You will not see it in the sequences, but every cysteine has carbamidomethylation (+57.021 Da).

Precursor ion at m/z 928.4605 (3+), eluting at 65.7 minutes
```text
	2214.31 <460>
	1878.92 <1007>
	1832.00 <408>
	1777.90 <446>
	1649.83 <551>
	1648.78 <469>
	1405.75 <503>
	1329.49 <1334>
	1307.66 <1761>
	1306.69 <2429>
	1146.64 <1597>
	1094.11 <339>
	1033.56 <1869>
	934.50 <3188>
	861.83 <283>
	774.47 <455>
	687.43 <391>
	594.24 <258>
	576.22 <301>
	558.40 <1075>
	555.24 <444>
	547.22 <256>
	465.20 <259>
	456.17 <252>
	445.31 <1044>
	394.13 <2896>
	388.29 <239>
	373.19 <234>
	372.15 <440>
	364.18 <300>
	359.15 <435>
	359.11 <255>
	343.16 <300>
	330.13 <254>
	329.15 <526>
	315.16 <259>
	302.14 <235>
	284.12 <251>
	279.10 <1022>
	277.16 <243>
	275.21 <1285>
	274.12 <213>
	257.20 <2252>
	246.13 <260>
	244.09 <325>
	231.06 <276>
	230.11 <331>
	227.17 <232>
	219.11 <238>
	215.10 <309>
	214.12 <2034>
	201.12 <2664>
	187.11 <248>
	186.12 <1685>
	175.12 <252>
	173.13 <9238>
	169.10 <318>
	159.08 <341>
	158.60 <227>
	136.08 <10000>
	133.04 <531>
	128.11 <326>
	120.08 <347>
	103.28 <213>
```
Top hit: SLYDDVNVTGAENVCLVCSELGIKK
Confidence in the match: 99%
Other contenders: n/a
PTMs: only the fixed ones
Calculated monoisotopic mass: 2782.3517 Da
Share of listed intensity explained: 82%
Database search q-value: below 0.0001
Protein: NAD-dependent epimerase/dehydratase family protein (gne, A0A0B7GSC4)
Position in protein: 79-103
Matched peaks:
136.08: imm. Y
173.13: a2
934.50: y8
394.13: internal YDD
201.12: b2
1306.69: y11
257.20: y2-H2O
214.12: internal VN
1033.56: y9
186.12: internal VN-CO
1146.64: y10
275.21: y2
558.40: y5
445.31: y4
279.10: internal YD
133.04: imm. C(cam)
329.15: internal DVN
1405.75: y12
774.47: y7
372.15: internal GAEN
359.15: internal TGAE
687.43: y6
159.08: internal TG
230.11: internal TGA
244.09: internal EN
215.10: internal DV
576.22: b5-H2O
364.18: b3
343.16: internal ENV
231.06: internal DD
246.13: internal CL-CO
315.16: internal NVT
594.24: b5
330.13: internal DDV
187.11: internal DV-CO
277.16: internal LY
388.29: y3
373.19: internal VCL
274.12: internal CL

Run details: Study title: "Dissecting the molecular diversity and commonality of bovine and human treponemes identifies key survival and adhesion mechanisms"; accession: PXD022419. Experimental condition: material: cell pellet. Protease: trypsin. Instrument of acquisition: Q Exactive.